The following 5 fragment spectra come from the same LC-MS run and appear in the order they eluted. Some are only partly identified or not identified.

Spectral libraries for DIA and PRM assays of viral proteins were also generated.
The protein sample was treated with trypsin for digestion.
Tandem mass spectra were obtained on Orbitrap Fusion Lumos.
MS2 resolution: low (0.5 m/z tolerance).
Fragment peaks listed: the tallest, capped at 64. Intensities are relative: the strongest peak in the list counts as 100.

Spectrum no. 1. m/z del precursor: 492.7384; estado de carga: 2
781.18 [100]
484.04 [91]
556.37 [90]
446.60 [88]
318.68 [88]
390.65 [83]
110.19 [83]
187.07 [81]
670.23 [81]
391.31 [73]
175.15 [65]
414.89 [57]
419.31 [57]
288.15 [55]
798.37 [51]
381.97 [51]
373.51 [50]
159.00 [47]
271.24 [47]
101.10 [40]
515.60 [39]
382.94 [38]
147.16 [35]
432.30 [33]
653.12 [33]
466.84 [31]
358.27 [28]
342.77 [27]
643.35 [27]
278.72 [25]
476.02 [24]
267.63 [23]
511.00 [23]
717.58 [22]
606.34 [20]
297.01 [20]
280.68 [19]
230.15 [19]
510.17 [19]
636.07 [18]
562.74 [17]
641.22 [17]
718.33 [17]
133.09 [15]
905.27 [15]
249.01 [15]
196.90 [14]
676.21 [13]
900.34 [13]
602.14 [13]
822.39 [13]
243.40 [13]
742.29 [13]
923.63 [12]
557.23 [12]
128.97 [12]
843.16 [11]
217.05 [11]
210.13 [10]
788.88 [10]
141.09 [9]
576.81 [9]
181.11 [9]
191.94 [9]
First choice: GEQNHMIR (95%)
Modifications: none
Elemental formula: C39H65N15O13S
Mass error: +1.6 ppm
Bonds covered: 6 of 7
Observed mass: 983.462 Da
Order taken from the database: G1-E2
Peaks accounted for:
| m/z | ion |
|---|---|
| 484.04 | parent-H2O^2+ |
| 556.37 | y4 |
| 110.19 | immonium H |
| 187.07 | b2 |
| 670.23 | y5 |
| 175.15 | y1 |
| 419.31 | y3 |
| 288.15 | y2 |
| 798.37 | y6 |
| 159.00 | a2 |
| 278.72 | y4^2+ |
| 297.01 | b3-H2O |
| 557.23 | y4 isotope |

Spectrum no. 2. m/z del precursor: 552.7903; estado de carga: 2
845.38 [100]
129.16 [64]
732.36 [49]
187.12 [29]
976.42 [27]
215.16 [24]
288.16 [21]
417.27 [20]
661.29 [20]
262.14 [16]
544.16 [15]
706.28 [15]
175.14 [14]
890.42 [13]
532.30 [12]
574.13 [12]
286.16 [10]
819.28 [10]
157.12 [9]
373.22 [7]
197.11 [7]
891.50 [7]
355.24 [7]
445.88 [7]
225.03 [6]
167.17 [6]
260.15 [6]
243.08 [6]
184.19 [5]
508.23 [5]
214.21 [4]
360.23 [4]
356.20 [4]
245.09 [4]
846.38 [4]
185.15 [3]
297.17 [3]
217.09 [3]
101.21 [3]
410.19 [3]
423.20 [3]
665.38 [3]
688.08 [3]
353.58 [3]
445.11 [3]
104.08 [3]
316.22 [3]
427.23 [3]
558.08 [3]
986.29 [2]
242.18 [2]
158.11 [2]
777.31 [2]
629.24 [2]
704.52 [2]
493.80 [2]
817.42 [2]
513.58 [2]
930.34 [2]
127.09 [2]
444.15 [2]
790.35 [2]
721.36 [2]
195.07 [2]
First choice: MAGLSDLELR (75%)
Observed mass: 1103.566 Da
Peaks accounted for:
| m/z | ion |
|---|---|
| 845.38 | y7 |
| 732.36 | y6 |
| 288.16 | y2 |
| 417.27 | y3 |
| 175.14 | y1 |
| 157.12 | y1-H2O |
| 373.22 | b4 |
| 355.24 | b4-H2O |
| 260.15 | b3 |
| 243.08 | b3-NH3 |
| 846.38 | y7 isotope |
| 423.20 | y7^2+ |
| 242.18 | b3-H2O |
| 817.42 | b8 |

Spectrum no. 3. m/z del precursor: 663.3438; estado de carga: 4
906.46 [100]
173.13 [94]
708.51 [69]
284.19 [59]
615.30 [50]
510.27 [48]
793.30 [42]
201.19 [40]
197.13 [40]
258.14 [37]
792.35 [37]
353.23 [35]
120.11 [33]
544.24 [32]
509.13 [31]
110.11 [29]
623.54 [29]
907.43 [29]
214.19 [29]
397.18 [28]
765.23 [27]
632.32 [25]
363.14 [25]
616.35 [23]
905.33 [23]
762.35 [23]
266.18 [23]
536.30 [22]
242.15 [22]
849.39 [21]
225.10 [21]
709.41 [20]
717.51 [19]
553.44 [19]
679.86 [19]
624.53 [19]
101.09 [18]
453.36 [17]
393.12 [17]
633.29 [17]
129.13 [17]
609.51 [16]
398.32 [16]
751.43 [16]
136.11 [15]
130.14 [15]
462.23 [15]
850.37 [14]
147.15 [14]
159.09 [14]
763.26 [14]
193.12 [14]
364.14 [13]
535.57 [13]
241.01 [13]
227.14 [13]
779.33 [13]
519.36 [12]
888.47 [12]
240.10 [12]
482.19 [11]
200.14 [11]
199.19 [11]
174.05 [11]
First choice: unknown
Observed mass: 2649.346 Da

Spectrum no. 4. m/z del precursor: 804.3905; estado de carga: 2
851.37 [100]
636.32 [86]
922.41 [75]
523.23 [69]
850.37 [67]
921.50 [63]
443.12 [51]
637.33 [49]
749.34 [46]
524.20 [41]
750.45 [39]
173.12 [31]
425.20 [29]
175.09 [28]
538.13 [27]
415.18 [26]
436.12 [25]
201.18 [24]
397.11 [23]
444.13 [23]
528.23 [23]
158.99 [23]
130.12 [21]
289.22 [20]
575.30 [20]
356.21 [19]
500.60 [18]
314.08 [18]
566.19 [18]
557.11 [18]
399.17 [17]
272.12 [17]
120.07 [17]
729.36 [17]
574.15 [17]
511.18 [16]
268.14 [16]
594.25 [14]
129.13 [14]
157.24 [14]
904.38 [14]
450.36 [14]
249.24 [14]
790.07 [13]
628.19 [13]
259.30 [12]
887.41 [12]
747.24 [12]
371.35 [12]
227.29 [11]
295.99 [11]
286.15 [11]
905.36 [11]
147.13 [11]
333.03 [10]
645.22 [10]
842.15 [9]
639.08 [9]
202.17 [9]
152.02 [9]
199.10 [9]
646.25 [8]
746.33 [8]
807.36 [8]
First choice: unknown
Observed mass: 1606.766 Da

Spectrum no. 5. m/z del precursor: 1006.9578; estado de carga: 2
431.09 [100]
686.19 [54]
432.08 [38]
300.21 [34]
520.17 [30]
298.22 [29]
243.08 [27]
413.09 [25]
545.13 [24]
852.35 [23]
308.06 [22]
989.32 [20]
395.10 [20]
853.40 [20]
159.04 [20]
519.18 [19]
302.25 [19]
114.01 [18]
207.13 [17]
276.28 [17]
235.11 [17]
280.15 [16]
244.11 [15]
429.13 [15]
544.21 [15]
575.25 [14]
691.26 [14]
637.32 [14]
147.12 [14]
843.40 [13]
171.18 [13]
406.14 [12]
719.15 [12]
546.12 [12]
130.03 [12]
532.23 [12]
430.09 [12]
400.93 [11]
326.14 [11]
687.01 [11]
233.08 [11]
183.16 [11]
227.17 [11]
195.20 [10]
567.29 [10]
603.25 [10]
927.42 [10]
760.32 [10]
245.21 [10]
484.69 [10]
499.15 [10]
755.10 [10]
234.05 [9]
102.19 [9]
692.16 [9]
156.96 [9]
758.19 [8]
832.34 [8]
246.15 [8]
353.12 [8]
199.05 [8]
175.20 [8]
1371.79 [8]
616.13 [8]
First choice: (+42.01)-AEGEDVPPLPTSSGDGWEK (99%)
Modifications: acetylation on the N-terminus
Elemental formula: C87H129N21O34
Mass error: -0.0 ppm
Bonds covered: 12 of 18
Observed mass: 2011.901 Da
Order taken from the database: P8-L9, P10-S13, G14-D15, G16-W17
Peaks accounted for:
| m/z | ion |
|---|---|
| 686.19 | y13^2+ |
| 300.21 | b3 |
| 243.08 | b2 |
| 159.04 | immonium W |
| 519.18 | y4 |
| 114.01 | b1 |
| 276.28 | y2 |
| 429.13 | b4 |
| 544.21 | b5 |
| 691.26 | y6 |
| 637.32 | y12^2+ |
| 147.12 | y1 |
| 130.03 | y1-NH3 |
| 532.23 | y10^2+ |
| 760.32 | y7-H2O |
| 616.13 | y5-H2O |